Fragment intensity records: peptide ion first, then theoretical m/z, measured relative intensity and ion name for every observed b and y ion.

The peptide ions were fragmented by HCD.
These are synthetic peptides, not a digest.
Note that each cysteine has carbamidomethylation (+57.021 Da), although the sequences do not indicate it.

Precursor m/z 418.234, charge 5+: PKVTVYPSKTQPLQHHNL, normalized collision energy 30
132.102	21	y1+
226.155	28	b2+
246.145	13	y2+
263.173	3	b5++
325.223	17	b3+
383.204	34	y3+
426.271	19	b4+
429.733	24	y7++
434.902	6	y11+++
467.253	100	y12+++
520.263	29	y4+
525.340	21	b5+
608.333	15	y10++
648.321	21	y5+
651.849	44	y11++
688.403	4	b6+
700.376	18	y12++
761.405	6	y6+
858.458	36	y7+
1087.564	7	y9+

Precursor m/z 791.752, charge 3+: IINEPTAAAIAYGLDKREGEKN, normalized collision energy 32
133.061	14	y1+
227.175	25	b2+
261.156	6	y2+
341.218	21	b3+
470.261	6	b4+
732.363	5	y6+
746.891	7	y13++
782.410	11	y14++
817.928	12	y15++
860.458	25	y7+
903.971	14	y17++
952.497	100	y18++
1017.019	14	y19++
1074.040	48	y20++
1130.582	9	y21++
1145.591	16	y10+
1308.654	19	y11+
1379.691	19	y12+
1492.775	6	y13+
1563.812	6	y14+

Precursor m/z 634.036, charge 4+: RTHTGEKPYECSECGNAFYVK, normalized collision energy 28
147.113	40	y1+
246.181	18	y2+
341.667	6	b6++
371.200	7	y6++
395.215	23	b3+
405.714	10	b7++
409.245	39	y3+
453.875	27	b11+++
479.726	28	y8++
482.886	30	b12+++
496.263	6	b4+
525.900	40	b13+++
535.773	6	b9++
556.313	38	y4+
600.294	36	b10++
627.350	31	y5+
636.265	12	b16+++
659.944	23	b17+++
680.309	43	b11++
682.327	20	b6+
723.825	58	b12++
741.393	38	y6+
788.346	100	b13++
798.414	98	y7+
810.422	15	b7+
868.362	16	b14++
896.872	20	b15++
953.894	12	b16++
958.445	95	y8+
989.413	18	b17++
1062.947	11	b18++
1087.488	24	y9+
1174.520	10	y10+

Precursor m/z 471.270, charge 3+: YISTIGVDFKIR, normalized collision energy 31
175.119	9	y1+
277.155	21	b2+
282.187	8	y4++
288.203	5	y2+
339.700	4	y5++
389.235	7	y6++
416.298	8	y3+
417.745	34	y7++
474.287	47	y8++
524.811	15	y9++
563.366	20	y4+
568.327	75	y10++
624.869	10	y11++
678.393	44	y5+
777.462	16	y6+
834.483	100	y7+
947.567	28	y8+
1048.615	2	y9+

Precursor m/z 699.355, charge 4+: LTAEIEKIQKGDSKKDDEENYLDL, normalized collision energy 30
132.102	59	y1+
215.139	40	b2+
247.129	100	y2+
286.176	2	b3+
360.213	4	y3+
415.219	15	b4+
528.303	4	b5+
577.843	2	b10++
606.353	1	b11++
657.345	2	b6+
663.867	4	b12++
677.020	1	b18+++
720.034	4	b19+++
758.048	45	b20+++
771.430	1	b14++
785.440	4	b7+
794.067	1	y20+++
812.403	51	b21+++
888.440	17	b23+++
892.991	1	b16++
898.524	3	b8+
1026.583	2	b9+
1079.547	3	b19++
1136.569	8	b20++
1190.598	2	y20++
1218.100	6	b21++

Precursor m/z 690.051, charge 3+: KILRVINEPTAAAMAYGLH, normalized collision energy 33
156.077	100	y1+
242.186	2	b2+
256.189	1	b4++
269.161	14	y2+
326.182	27	y3+
346.165	2	y6++
362.266	2	b6++
419.287	5	b7++
483.808	16	b8++
489.246	25	y4+
511.371	5	b4+
532.335	11	b9++
551.771	4	y11++
560.283	20	y5+
582.859	7	b10++
610.440	3	b5+
618.377	8	b11++
653.896	5	b12++
673.314	1	y13++
689.414	3	b13++
691.323	14	y6+
723.524	6	b6+
762.360	15	y7+
833.397	12	y8+
837.567	10	b7+
904.435	8	y9+
913.983	1	y17++
966.609	23	b8+
1005.482	4	y10+
1102.535	3	y11+
1164.710	1	b10+

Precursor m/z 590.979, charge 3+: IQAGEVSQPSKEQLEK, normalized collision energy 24
242.150	28	b2+
313.187	5	b3+
479.764	3	y8++
587.309	5	y10++
636.843	5	y11++
701.365	2	y12++
729.875	20	y13++
765.394	100	y14++
829.423	12	y15++
958.520	4	y8+

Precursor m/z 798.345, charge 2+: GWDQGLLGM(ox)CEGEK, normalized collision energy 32
147.113	11	y1+
244.108	70	b2+
276.155	3	y2+
333.177	25	y3+
359.135	32	b3+
462.219	11	y4+
487.194	4	b4+
544.215	7	b5+
555.252	9	y10++
619.281	1	y11++
622.250	33	y5+
657.299	6	b6+
769.286	12	y6+
770.383	3	b7+
826.307	100	y7+
939.391	66	y8+
1052.475	15	y9+
1109.497	41	y10+
1237.555	4	y11+
1352.582	13	y12+

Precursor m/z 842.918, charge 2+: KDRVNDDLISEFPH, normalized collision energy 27
156.077	24	y1+
253.130	100	y2+
400.198	12	y3+
529.241	2	y4+
535.285	2	b9++
616.273	10	y5+
643.323	10	b11++
716.857	12	b12++
721.357	7	y12++
728.369	12	b6+
765.383	10	b13++
842.441	24	y7+
956.480	5	b8+
957.468	7	y8+
1069.564	10	b9+
1285.638	17	b11+
1432.707	26	b12+

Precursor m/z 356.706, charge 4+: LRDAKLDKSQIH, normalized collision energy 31
156.077	87	y1+
193.113	2	b3++
242.629	2	y4++
269.161	18	y2+
270.192	10	b2+
306.677	14	y5++
323.522	6	y8+++
343.201	1	b9+++
347.201	18	y9+++
349.221	5	b6++
364.190	22	y6++
385.219	100	b3+
397.219	4	y3+
406.735	7	b7++
420.732	36	y7++
456.257	17	b4+
470.782	4	b8++
484.251	25	y4+
484.780	10	y8++
584.352	12	b5+
612.346	11	y5+
697.436	2	b6+
727.373	12	y6+
812.462	4	b7+
840.457	2	y7+

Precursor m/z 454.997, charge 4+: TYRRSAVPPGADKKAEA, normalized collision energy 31
273.666	5	y5++
289.164	1	b4++
311.175	3	b8+++
331.179	4	y6++
366.698	4	y7++
368.198	5	b6++
417.733	100	b7++
418.230	51	y4+
443.735	5	y9++
466.259	5	b8++
492.261	5	y10++
509.951	4	b14+++
533.630	8	b15+++
543.296	43	b10++
546.325	5	y5+
576.644	9	b16+++
577.320	7	b4+
578.815	12	b11++
636.328	19	b12++
661.352	8	y6+
700.376	7	b13++
732.389	3	y7+
789.410	7	y8+
886.463	4	y9+

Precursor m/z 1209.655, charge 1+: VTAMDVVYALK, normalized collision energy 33
147.113	9	y1+
201.123	6	b2+
260.197	17	y2+
272.160	7	b3+
331.234	25	y3+
403.201	7	b4+
494.297	91	y4+
518.228	86	b5+
593.366	43	y5+
617.296	100	b6+
692.434	23	y6+
716.365	38	b7+
807.461	10	y7+
879.428	16	b8+
938.502	5	y8+
950.465	17	b9+
1009.539	5	y9+